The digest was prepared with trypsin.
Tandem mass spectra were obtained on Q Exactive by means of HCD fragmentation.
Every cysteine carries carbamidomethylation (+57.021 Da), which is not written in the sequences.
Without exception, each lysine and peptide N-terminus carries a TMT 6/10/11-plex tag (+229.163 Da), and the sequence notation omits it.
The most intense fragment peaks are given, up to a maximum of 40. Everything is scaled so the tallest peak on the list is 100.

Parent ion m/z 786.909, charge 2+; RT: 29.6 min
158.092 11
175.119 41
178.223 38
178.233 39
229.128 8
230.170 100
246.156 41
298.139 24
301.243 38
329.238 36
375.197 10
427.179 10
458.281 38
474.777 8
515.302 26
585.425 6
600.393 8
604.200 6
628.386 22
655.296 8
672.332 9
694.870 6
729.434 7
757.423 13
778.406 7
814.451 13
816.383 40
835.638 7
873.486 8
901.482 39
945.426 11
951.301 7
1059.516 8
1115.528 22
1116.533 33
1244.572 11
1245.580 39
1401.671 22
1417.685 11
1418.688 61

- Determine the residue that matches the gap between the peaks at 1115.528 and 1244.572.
  The gap is 129.044, which matches glutamate (E), residue mass 129.043.

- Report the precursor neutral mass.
  A neutral mass of 1571.803 Da follows from (m/z − 1.00728) × 2.

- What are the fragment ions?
  158.092 (y1-NH3+); 175.119 (y1+); 229.128 (y2-NH3+); 230.170 (intact tag); 246.156 (y2+); 298.139 (PAE internal); 301.243 (a1+); 329.238 (b1+); 375.197 (y3+); 427.179 (PAEE internal); 458.281 (b2+); 515.302 (b3+); 600.393 (a4+); 628.386 (b4+); 672.332 (y6+); 729.434 (a5+); 757.423 (b5+); 814.451 (b6+); 816.383 (y8+); 873.486 (a7+); 901.482 (b7+); 945.426 (y9+); 1115.528 (y11+); 1244.572 (y12+)

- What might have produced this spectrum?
  VEGIEGSPAEEAR 99%

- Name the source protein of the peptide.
  Lipopolysaccharide-responsive and beige-like anchor protein (Lrba, A0A0G2JYR4), residues 1112 to 1124.